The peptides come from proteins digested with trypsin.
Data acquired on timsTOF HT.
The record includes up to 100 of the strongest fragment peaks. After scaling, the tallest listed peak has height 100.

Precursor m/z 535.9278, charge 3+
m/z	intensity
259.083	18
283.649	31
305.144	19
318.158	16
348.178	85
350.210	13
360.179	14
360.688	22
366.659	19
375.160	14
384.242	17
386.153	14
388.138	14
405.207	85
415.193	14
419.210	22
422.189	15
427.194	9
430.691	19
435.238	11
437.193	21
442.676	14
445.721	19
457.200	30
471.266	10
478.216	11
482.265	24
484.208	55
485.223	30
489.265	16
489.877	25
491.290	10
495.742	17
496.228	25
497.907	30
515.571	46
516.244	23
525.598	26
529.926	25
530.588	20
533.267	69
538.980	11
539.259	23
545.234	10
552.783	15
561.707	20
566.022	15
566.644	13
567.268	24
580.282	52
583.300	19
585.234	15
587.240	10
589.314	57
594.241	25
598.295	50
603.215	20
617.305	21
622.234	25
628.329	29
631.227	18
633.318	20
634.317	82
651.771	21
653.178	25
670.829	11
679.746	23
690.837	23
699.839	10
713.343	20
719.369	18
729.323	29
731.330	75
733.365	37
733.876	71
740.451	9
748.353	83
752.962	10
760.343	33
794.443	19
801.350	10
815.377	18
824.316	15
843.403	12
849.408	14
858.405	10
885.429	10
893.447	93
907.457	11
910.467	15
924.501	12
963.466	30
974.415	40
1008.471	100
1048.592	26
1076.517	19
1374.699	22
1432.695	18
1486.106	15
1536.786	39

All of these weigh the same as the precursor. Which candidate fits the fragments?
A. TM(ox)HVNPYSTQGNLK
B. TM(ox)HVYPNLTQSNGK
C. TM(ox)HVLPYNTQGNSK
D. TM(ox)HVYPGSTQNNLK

C, sequence TM(ox)HVLPYNTQGNSK.

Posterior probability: 0.95
What each peak is: 348.178: b(6)²⁺ | 386.153: b(3) | 405.207: y(4) | 478.216: b(8)-NH3²⁺ | 485.223: b(4) | 495.742: y(9)-H2O²⁺ | 496.228: y(9)-NH3²⁺ | 516.244: y(5)-NH3 | 529.926: precursor-H2O³⁺ | 533.267: y(5) | 580.282: b(5)-H2O | 598.295: b(5) | 634.317: y(6) | 670.829: y(12)-NH3²⁺ | 731.330: y(7)-NH3 | 748.353: y(7) | 858.405: b(7) | 1008.471: y(9)